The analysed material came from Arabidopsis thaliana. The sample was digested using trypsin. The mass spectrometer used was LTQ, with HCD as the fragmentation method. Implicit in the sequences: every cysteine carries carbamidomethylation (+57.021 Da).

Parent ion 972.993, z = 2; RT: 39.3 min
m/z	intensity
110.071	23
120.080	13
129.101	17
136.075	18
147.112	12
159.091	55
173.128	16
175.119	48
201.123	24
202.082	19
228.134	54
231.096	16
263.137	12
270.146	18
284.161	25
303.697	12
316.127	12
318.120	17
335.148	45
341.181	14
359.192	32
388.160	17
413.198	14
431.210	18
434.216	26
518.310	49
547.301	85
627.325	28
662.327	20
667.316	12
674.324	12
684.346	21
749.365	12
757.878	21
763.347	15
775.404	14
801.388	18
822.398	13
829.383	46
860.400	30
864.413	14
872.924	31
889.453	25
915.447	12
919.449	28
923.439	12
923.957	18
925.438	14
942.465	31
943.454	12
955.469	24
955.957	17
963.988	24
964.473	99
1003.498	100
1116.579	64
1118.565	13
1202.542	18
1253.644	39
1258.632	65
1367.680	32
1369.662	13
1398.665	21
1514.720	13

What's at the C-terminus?
R, that is, arginine.

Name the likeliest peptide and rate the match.
VTTEFNHINNLDLVCR, highly likely

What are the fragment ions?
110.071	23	imm. H
120.080	13	imm. F
129.101	17	n/a
136.075	18	n/a
147.112	12	n/a
159.091	55	n/a
173.128	16	a2
175.119	48	y1
201.123	24	b2
202.082	19	n/a
228.134	54	int(IN)
231.096	16	int(TE)
263.137	12	n/a
270.146	18	n/a
284.161	25	b3-18
303.697	12	n/a
316.127	12	n/a
318.120	17	y2-17
335.148	45	y2
341.181	14	n/a
359.192	32	n/a
388.160	17	n/a
413.198	14	b4-18
431.210	18	b4
434.216	26	y3
518.310	49	n/a
547.301	85	y4
627.325	28	y10^2
662.327	20	y5
667.316	12	n/a
674.324	12	n/a
684.346	21	y11^2
749.365	12	y12-17^2
757.878	21	y12^2
763.347	15	n/a
775.404	14	y6
801.388	18	a7
822.398	13	y13^2
829.383	46	b7
860.400	30	n/a
864.413	14	y14-17^2
872.924	31	y14^2
889.453	25	y7
915.447	12	n/a
919.449	28	n/a
923.439	12	y15^2
923.957	18	n/a
925.438	14	b8-17
942.465	31	b8
943.454	12	n/a
955.469	24	n/a
955.957	17	n/a
963.988	24	n/a
964.473	99	p-17^2
1003.498	100	y8
1116.579	64	y9
1118.565	13	n/a
1202.542	18	n/a
1253.644	39	y10
1258.632	65	n/a
1367.680	32	y11
1369.662	13	n/a
1398.665	21	b12
1514.720	13	n/a

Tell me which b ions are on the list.
b2, b4, b7, b8 and b12.